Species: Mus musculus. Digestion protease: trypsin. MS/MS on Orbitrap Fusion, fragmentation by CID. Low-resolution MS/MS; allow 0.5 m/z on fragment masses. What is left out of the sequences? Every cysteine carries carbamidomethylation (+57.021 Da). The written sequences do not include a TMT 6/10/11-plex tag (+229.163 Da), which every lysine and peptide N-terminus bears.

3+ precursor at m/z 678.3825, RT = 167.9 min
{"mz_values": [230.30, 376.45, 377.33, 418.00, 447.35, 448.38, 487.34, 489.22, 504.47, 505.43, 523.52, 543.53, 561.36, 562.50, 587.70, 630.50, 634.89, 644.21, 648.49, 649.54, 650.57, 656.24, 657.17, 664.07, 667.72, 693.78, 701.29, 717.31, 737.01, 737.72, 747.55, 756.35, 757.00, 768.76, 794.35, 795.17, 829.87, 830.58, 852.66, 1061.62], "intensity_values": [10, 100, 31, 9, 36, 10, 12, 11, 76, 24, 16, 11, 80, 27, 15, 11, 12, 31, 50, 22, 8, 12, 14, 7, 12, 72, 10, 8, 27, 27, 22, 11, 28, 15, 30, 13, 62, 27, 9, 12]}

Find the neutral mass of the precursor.
2032.126 Da, calculated as (m/z − 1.00728) × 3.

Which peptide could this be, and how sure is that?
#1 NDLEVMEILVSGGAK (0.99)

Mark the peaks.
376.45 -> y_1, 561.36 -> y_4, 504.47 -> y_3, 693.78 -> b_10++, 829.87 -> b_14++, 648.49 -> y_5, 447.35 -> y_2, 377.33 -> y_1 13C, 644.21 -> b_9++, 794.35 -> b_13++, 562.50 -> y_4 13C, 737.01 -> b_11++, 505.43 -> y_3 13C, 747.55 -> y_6, 649.54 -> y_5 13C, 587.70 -> b_8++, 487.34 -> y_3-NH3 or y_8++, 634.89 -> b_9-H2O++, 630.50 -> y_5-H2O, 448.38 -> y_2 13C, 230.30 -> b_2++

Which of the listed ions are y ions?
y1, y2, y3, y4, y5 and y6.

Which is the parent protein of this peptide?
Ankyrin repeat and SOCS box protein 2 (Asb2, Q8K0L0), residues 249 to 263.